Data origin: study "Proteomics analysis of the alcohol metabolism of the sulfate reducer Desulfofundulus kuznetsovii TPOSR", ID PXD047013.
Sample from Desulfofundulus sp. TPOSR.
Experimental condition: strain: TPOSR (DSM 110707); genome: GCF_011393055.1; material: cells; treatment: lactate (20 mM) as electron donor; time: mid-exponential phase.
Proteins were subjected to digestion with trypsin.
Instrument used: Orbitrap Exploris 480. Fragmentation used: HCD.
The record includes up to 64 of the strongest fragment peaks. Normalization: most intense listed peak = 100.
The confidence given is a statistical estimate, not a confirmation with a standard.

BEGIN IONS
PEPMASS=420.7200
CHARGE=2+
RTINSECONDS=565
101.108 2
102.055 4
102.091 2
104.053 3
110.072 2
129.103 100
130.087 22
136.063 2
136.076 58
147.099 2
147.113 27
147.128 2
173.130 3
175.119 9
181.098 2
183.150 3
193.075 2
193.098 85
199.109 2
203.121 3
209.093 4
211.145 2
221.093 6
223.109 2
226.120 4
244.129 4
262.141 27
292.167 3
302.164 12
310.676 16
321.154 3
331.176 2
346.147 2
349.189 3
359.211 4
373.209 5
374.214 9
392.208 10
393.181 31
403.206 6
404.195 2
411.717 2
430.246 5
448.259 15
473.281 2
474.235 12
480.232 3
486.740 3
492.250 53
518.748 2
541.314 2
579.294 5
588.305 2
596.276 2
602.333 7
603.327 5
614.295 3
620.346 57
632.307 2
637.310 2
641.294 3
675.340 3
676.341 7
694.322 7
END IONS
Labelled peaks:
  101.108 immonium K
  104.053 immonium M
  129.103 y(1)-H2O
  130.087 y(1)-NH3
  136.076 immonium Y
  147.113 y(1)
  193.098 a(2)
  221.093 b(2)
  244.129 y(2)-H2O
  262.141 y(2)
  292.167 int. YK
  302.164 y(5)-NH3 2+
  310.676 y(5) 2+
  331.176 b(3)-H2O
  349.189 b(3)
  359.211 int. KVM
  392.208 y(6) 2+
  393.181 y(3)
  411.717 precursor-H2O 2+
  430.246 b(4)-H2O
  448.259 b(4)
  474.235 y(4)-H2O
  492.250 y(4)
  579.294 b(5)
  602.333 y(5)-H2O
  620.346 y(5)
  694.322 b(6)
Sequence: GYKVMDK
Confidence: 0.99
Monoisotopic mass: 839.4211 Da
Precursor error: +5.1 ppm
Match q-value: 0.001
Observed mass: 839.425 Da
Peptide ends: one end was not made by the enzyme